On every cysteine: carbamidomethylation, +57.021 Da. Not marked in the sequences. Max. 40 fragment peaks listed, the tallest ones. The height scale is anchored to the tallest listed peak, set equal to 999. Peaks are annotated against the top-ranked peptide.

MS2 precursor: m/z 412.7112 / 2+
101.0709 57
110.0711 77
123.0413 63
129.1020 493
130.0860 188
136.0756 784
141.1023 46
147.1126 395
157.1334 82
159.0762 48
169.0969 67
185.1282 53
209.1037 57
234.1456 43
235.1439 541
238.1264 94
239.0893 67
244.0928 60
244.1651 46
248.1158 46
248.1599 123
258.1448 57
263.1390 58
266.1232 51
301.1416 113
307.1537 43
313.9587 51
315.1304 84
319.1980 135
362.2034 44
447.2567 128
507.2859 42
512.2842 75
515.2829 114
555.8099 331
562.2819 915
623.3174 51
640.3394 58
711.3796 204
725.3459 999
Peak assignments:
Imm-Q	101.0709
y1-H2O	129.1020
y1-NH3	130.0860
Imm-Y	136.0756
y1	147.1126
a2	235.1439
int(DQ)	244.0928
y2	248.1599
b2	263.1390
int(DQA)	315.1304
y3	319.1980
y4	447.2567
y5	562.2819
y6	725.3459
Peptide: VYDQATK
P(correct): 99%
Mods: none
Elemental formula: C36H57N9O13
Calculated mass: 823.4076 Da
Share of listed intensity explained: 71%
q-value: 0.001
Precursor neutral mass: 823.408 Da
Order not shown by the fragments: none

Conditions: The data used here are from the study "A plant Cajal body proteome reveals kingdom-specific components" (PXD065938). In terms of species, the sample is from Nicotiana benthamiana. Sample details: material: leaf nuclear fractions and isolated Cajal bodies; extract: fluorescence-activated sorted nuclei and particles, crosslink reversed; method: label-free, Orbitrap Exploris 480, top20 HCD; pooled peak list. Proteins were digested with trypsin. Multiply charged fragments may be listed at their singly charged m/z, since the data were charge-deconvoluted.